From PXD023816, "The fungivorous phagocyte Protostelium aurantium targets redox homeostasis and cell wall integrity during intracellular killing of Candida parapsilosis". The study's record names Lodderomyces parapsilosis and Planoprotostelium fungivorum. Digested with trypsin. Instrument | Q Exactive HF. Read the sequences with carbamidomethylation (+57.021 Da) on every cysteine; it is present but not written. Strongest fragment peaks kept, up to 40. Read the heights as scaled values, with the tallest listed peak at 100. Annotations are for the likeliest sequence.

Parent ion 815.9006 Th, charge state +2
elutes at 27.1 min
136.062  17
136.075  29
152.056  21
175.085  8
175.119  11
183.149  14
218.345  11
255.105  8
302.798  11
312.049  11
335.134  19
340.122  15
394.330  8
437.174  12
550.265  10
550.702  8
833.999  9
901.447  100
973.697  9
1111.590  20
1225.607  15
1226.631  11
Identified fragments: 901.447 y_9; 136.075 imm Y; 1111.590 y_11; 335.134 b_3; 1225.607 y_13; 175.119 y_1
Sequence: YGNAGGPIPGQGNTATR (90%)
Modifications: none; Monoisotopic mass: 1629.7859 Da; Error: +0.4 ppm; Share of listed intensity explained: 52%; Bonds covered: 5 of 16; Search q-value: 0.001; From protein: Endo-1,3-beta-glucanase Eng1 (PROFUN_05384, A0A2P6NQK5); Residues: 329-345; Organism: Planoprotostelium fungivorum; Precursor neutral mass: 1629.787 Da; Stretches of unproven order: Y1-N3, P7-I8, P9-T16